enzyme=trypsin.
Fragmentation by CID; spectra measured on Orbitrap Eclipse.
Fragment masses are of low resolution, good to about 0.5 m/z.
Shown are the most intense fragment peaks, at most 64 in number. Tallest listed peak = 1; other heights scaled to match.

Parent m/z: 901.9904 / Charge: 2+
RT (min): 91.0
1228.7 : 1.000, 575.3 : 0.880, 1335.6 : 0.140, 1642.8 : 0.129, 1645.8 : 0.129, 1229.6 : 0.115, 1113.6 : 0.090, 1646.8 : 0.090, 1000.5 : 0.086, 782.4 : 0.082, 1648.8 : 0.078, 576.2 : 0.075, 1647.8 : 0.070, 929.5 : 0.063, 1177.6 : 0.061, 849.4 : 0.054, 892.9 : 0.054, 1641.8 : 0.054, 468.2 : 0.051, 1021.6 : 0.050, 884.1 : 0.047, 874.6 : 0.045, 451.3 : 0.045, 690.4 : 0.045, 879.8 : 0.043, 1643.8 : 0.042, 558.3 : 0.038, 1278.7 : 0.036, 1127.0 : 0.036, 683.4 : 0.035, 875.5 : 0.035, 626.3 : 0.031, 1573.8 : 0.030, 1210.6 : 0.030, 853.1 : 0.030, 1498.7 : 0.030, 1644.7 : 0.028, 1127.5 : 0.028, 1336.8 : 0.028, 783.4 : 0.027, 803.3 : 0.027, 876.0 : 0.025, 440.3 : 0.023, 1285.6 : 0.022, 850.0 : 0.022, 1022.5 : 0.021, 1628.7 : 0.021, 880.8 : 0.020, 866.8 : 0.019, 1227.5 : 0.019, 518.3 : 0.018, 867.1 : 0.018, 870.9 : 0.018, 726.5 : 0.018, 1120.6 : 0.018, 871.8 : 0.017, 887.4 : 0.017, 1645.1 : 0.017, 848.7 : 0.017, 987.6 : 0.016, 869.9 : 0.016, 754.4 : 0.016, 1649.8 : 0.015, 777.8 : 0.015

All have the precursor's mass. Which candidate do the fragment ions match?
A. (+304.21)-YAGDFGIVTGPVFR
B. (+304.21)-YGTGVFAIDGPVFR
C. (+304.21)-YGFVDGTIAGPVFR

Choose B, (+304.21)-YGTGVFAIDGPVFR. Count the b and y ions that match: 8 for A, 20 for B and 8 for C.

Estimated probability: 0.99
Peak labels:
| m/z | ion |
|---|---|
| 440.3 | a1 |
| 468.2 | b1 |
| 518.3 | y4 |
| 558.3 | y5-NH3 |
| 575.3 | y5 |
| 576.2 | y5 isotope |
| 626.3 | b3 |
| 683.4 | b4 |
| 690.4 | y6 |
| 782.4 | b5 |
| 783.4 | b5 isotope |
| 803.3 | y7 |
| 874.6 | y8 |
| 892.9 | prec-H2O++ |
| 929.5 | b6 |
| 1000.5 | b7 |
| 1021.6 | y9 |
| 1022.5 | y9 isotope |
| 1113.6 | b8 |
| 1177.6 | y11 |
| 1210.6 | b9-H2O |
| 1228.7 | b9 |
| 1229.6 | b9 isotope |
| 1278.7 | y12 |
| 1285.6 | b10 |
| 1335.6 | y13 |
| 1336.8 | y13 isotope |
| 1628.7 | b13 |